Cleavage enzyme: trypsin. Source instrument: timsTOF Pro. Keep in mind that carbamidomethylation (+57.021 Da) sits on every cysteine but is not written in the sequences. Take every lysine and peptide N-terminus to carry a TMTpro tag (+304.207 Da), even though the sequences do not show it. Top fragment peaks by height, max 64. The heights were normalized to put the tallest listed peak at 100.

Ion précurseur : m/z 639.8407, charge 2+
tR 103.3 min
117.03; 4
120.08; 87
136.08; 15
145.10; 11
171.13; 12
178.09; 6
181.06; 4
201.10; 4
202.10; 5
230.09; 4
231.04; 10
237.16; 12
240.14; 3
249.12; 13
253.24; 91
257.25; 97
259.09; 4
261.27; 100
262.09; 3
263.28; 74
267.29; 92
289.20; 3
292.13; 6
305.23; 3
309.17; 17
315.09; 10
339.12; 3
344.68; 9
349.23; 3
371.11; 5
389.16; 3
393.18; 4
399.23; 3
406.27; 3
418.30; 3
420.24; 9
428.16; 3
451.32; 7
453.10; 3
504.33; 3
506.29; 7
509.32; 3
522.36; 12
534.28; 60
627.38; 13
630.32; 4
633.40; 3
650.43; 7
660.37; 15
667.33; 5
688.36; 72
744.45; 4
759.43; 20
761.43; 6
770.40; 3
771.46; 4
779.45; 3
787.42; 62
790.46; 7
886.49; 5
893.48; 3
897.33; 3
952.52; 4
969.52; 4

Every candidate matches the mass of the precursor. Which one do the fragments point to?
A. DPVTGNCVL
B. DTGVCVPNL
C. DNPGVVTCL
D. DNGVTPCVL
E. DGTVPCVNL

Candidate C: DNPGVVTCL.

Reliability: 0.99
Fragment ions:
292.13  y2
393.18  y3
420.24  b1
506.29  a2
534.28  b2
630.32  y6-H2O
688.36  b4
759.43  a5
770.40  b5-NH3
787.42  b5
886.49  b6
969.52  b7-H2O